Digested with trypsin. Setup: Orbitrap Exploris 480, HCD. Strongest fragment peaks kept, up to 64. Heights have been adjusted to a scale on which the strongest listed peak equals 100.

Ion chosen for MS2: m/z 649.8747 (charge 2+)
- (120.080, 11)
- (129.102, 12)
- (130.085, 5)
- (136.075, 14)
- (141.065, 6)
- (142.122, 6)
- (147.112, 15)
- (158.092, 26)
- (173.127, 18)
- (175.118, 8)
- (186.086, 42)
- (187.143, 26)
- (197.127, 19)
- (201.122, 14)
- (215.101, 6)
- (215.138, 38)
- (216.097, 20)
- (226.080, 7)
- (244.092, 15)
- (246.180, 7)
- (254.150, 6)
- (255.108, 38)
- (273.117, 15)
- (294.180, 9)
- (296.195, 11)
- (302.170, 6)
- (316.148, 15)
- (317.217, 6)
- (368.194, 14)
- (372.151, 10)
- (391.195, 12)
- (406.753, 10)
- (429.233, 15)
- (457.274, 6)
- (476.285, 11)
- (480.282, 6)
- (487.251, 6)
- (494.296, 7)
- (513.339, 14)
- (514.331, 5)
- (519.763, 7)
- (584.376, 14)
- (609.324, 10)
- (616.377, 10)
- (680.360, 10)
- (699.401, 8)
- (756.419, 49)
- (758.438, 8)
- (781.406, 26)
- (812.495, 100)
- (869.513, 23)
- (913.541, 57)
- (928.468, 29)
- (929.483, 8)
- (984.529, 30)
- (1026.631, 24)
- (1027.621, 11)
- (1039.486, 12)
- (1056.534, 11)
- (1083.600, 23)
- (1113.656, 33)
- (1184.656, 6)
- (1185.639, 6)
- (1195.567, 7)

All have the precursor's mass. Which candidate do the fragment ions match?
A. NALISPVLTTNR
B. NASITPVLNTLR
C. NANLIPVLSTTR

B.

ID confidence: good, 95%
Assignments: 158.092: a2; 175.118: y1; 186.086: b2; 255.108: b3-H2O; 273.117: b3; 302.170: internal SIT; 368.194: b4-H2O; 406.753: y7²⁺; 457.274: y8²⁺; 487.251: b5; 616.377: y5; 812.495: y7; 913.541: y8; 1026.631: y9; 1113.656: y10
Probable second peptide in the scan: ITVDLGDAPAVVK/2 at m/z 649.37, with 147.112: y1; 215.138: b2; 246.180: y2; 429.233: b4; 513.339: y5; 584.376: y6; 699.401: y7; 756.419: y8; 984.529: y10; 1083.600: y11